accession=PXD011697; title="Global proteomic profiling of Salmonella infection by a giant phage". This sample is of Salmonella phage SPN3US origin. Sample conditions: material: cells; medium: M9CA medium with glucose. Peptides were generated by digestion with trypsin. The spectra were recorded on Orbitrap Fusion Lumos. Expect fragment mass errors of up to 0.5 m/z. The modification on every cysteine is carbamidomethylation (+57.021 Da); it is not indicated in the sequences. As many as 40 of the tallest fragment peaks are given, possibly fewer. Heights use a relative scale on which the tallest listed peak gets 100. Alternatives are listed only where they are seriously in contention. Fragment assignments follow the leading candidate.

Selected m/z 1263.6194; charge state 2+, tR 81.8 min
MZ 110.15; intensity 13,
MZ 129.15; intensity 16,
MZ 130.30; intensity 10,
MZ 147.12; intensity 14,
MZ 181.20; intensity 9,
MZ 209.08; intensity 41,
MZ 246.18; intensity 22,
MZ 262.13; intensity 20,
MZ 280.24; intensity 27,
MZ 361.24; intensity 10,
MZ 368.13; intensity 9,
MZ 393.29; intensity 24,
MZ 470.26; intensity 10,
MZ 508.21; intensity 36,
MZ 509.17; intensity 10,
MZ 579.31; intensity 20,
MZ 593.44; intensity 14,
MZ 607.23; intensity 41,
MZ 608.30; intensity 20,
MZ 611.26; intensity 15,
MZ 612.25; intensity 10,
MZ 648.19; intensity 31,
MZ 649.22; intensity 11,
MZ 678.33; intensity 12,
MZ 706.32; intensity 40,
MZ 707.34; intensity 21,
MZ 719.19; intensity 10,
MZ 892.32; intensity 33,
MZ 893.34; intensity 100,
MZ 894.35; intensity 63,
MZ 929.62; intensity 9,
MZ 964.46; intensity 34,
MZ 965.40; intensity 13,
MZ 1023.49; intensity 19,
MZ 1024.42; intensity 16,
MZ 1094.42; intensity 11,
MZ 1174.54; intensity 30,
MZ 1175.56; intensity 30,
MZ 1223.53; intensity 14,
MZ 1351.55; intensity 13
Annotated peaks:
147.12 → y1
246.18 → y2
361.24 → y3
611.26 → y5
965.40 → y9
1175.56 → y11
209.08 → b2
280.24 → b3
393.29 → b4
508.21 → b5
607.23 → b6
706.32 → b7
892.32 → b8
1023.49 → b9
1094.42 → b10
1223.53 → b11
1351.55 → b12
129.15 → y1-H2O
262.13 → b3-H2O
181.20 → a2
579.31 → a6
678.33 → a7
509.17 → b5 iso1
608.30 → b6 iso1
707.34 → b7 iso1
Peptide matches:
1. HAAIDVVWMAEQPLAPGQ[+0.9840]SYDVK	fairly high
Formula: C114H172N28O35S | Monoisotopic mass: 2525.2261 Da | Precursor mass error: -0.7 ppm | Cleavages seen: 16 of 22 | Neutral mass: 2525.224 Da | Order not fixed by the main ion series: H1-A2, P13-L14, A15-Q18, S19-Y20